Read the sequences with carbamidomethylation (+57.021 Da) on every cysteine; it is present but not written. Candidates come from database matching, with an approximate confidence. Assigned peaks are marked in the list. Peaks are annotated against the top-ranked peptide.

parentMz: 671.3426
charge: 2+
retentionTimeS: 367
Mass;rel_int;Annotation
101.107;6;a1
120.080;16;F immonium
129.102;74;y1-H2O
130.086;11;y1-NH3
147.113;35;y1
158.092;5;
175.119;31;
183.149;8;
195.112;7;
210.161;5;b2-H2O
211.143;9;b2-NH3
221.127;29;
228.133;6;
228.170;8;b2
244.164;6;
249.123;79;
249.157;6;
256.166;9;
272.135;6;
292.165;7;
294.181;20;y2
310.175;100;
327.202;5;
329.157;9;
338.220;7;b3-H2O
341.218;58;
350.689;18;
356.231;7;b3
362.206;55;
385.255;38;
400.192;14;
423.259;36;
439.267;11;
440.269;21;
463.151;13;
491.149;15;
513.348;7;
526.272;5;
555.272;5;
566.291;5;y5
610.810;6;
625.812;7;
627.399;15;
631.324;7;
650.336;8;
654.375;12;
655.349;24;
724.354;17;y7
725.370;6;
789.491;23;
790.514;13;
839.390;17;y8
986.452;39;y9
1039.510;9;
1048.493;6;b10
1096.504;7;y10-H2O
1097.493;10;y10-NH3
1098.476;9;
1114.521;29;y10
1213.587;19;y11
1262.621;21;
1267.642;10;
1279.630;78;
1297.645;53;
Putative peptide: KVQFDGTNSAFK
Probability correct: 99%
Modified residues: none
Monoisotopic mass: 1340.6725 Da
Share of listed intensity explained: 28%
Bonds covered: 8 of 11
Neutral mass: 1340.671 Da

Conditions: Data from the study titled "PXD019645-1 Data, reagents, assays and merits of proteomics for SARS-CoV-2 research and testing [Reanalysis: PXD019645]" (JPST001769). The data also served to build spectral libraries for DIA and PRM assays of SARS-CoV-2 proteins. Cell line proteomes, likely fractionated for deep coverage and in part stable isotope labelled; LC-MS/MS on Orbitrap Fusion Lumos; reprocessed with MaxQuant. Enzymatic digestion was performed using trypsin. The spectra were recorded on Orbitrap Fusion Lumos.